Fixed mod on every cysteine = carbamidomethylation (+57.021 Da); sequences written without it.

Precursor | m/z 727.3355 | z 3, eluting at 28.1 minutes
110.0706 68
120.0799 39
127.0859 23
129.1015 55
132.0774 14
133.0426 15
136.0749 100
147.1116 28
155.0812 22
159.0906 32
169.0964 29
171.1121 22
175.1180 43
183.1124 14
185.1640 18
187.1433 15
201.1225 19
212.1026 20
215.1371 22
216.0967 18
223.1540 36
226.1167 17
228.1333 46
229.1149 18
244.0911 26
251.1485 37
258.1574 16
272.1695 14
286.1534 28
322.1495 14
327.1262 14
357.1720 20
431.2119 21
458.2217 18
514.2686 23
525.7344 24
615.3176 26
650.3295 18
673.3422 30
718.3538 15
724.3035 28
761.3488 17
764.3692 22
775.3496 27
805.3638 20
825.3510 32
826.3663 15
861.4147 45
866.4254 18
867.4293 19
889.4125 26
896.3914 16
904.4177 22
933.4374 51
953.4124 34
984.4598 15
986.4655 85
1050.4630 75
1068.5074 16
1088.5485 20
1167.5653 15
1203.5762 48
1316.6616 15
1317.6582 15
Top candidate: LNETLDTTNQPGATSEM[Oxidation]WR - 0.99
PTMs: oxidation on M17
Precursor mass error: -0.2 ppm
Explained intensity: 31%
Bonds covered: 9 of 18
Order not shown by the fragments: L1-N2, L5-Q10, S15-W18
Matched peaks: 159.0906 is imm. W | 175.1180 is y1 | 226.1167 is int(PGA) | 228.1333 is b2 | 357.1720 is b3 | 431.2119 is int(TLDT) | 458.2217 is b4 | 525.7344 is y9²⁺ | 724.3035 is y5 | 761.3488 is y6-CH4SO | 825.3510 is y6 | 889.4125 is y8-CH4SO | 896.3914 is y7 | 953.4124 is y8 | 984.4598 is b9-H2O | 986.4655 is y9-CH4SO | 1050.4630 is y9

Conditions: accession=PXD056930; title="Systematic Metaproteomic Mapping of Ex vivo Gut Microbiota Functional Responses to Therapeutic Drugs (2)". Recorded for this sample: organism: human gut metagenome; material: feces (ex vivo cultured gut microbiota). The protease used was trypsin. Setup: Orbitrap Exploris 480, HCD.